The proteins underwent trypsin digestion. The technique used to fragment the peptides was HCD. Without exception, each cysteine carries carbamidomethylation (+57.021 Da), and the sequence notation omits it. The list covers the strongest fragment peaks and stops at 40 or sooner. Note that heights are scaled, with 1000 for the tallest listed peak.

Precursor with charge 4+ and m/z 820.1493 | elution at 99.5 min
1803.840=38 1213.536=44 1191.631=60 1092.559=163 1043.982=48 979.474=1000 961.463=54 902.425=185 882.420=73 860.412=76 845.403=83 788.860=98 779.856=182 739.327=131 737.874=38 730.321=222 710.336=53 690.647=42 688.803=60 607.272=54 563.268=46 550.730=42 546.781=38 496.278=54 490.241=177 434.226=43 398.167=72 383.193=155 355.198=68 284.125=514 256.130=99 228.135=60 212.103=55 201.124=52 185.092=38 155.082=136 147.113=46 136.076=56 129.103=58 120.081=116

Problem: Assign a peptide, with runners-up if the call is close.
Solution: PSSSVMNMHEIYTVLNPGEVLPTAFEASEK - 0.99

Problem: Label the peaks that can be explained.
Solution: 979.47 [y9]; 284.13 [int PGE]; 730.32 [b13-H2O++]; 902.43 [b16++]; 779.86 [b14-H2O++]; 490.24 [y9++]; 1092.56 [y10]; 383.19 [int PGEV]; 155.08 [int PG]; 739.33 [b13++]; 120.08 [imm F]; 788.86 [b14++]; 845.40 [b15++]; 882.42 [y8]; 398.17 [int NPGE]; 688.80 [b12++]; 1191.63 [y11]; 228.14 [int LN]; 129.10 [y1-H2O]; 136.08 [imm Y]; 212.10 [int NP]; 607.27 [b11++]; 961.46 [y9-H2O]; 496.28 [int PGEVL]; 710.34 [y6]; 201.12 [int TV]; 1043.98 [b19++]; 147.11 [y1]; 563.27 [y5]; 1213.54 [b11]; 434.23 [y4]; 550.73 [b10++]; 546.78 [y10++]; 737.87 [y14++]; 1803.84 [b16]; 185.09 [b2]

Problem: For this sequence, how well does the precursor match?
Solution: The expected m/z is 820.1493, making the error -0.1 ppm.